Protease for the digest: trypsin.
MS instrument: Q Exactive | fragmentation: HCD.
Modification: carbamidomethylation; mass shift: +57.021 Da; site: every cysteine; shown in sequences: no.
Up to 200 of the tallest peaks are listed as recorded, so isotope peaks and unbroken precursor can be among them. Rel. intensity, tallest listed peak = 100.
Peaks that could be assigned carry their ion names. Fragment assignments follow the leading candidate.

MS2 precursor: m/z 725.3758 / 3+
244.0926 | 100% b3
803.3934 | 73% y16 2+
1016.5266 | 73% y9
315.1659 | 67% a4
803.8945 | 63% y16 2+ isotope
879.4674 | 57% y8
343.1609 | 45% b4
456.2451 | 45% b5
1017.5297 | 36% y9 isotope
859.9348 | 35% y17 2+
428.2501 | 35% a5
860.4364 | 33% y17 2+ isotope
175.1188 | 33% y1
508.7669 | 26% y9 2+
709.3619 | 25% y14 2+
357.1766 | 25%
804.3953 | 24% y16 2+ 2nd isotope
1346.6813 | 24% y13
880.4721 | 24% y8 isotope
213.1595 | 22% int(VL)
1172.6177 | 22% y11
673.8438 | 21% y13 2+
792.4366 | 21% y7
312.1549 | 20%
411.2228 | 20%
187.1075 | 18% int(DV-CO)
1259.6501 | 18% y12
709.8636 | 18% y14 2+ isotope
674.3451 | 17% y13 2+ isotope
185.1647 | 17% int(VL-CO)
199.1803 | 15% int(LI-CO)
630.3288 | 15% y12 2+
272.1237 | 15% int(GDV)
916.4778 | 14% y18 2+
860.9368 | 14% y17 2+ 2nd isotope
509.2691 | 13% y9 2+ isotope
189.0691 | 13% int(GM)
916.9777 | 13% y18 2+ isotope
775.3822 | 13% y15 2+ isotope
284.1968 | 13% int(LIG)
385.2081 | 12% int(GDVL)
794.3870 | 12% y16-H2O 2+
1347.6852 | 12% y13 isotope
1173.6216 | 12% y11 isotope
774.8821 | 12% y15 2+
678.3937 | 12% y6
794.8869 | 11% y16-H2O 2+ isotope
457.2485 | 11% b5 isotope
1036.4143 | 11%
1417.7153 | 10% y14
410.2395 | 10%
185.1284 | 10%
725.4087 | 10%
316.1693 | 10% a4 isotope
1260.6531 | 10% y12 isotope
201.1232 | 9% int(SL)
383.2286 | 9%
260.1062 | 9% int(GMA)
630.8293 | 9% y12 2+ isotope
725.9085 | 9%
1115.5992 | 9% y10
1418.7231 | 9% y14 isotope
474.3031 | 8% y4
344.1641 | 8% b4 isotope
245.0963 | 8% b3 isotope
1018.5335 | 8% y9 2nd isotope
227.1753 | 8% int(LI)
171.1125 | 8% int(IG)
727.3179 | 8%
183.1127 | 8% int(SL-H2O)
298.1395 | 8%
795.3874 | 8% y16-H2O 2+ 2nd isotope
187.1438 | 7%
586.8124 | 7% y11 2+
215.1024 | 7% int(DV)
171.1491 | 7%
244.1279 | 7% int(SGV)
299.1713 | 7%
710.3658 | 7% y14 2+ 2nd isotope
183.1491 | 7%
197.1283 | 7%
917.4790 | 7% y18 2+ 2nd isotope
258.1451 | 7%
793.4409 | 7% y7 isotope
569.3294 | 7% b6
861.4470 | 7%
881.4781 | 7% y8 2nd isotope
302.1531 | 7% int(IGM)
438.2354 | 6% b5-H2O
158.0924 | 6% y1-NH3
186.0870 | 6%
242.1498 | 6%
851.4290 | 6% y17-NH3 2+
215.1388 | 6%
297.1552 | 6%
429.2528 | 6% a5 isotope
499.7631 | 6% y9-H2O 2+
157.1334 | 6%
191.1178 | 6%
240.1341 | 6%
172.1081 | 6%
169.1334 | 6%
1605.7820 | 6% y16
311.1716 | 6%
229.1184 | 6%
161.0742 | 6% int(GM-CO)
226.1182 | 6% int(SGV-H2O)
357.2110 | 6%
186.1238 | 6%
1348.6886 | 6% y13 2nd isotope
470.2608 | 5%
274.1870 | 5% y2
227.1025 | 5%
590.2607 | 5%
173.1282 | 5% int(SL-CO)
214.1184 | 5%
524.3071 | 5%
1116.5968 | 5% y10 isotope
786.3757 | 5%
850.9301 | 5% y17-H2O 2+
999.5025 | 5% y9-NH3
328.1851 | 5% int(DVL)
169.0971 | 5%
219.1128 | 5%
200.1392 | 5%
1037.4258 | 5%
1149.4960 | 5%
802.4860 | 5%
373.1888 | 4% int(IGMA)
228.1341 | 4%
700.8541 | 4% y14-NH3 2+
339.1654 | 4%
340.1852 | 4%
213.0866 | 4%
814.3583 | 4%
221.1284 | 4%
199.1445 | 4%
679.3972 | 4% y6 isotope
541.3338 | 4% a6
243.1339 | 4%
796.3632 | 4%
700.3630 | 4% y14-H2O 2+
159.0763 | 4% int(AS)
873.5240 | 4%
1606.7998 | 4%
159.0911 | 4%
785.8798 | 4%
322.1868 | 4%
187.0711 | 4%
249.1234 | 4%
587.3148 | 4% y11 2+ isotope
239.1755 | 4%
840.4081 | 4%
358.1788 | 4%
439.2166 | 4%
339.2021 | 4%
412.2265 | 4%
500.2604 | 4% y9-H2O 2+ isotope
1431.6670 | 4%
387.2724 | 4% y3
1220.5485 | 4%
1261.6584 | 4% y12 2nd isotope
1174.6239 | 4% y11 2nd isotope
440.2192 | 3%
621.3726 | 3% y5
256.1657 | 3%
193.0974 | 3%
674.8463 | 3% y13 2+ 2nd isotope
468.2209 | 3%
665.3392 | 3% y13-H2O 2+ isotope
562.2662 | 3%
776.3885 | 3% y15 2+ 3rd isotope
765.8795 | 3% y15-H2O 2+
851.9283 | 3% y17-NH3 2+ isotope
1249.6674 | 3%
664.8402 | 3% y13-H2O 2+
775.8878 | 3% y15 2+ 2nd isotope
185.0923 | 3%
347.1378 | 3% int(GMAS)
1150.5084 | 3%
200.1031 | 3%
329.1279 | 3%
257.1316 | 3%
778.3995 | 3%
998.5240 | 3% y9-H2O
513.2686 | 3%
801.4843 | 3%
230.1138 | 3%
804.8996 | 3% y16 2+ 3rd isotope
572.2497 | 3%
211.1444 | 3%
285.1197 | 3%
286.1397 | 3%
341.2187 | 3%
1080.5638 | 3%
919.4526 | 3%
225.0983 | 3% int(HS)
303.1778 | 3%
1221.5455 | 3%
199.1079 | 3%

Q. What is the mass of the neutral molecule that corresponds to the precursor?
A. Applying (m/z − 1.00728) × 3 yields 2173.106 Da.

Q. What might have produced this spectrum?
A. AGDVLIGMASSGVHSNGFSLVR
ID confidence: 99%

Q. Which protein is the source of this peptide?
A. Phosphoribosylformylglycinamidine cyclo-ligase (purM, A0AAQ2UAS9), residues 173 to 194.

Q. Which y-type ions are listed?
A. y1, y2, y3, y4, y5, y6, y7, y8, y9, y10, y11, y12, y13, y14, y15, y16, y17 and y18.

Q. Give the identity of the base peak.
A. m/z 244.0926 corresponds to b3, i.e. the first 3 residues (AGD), charge 1+.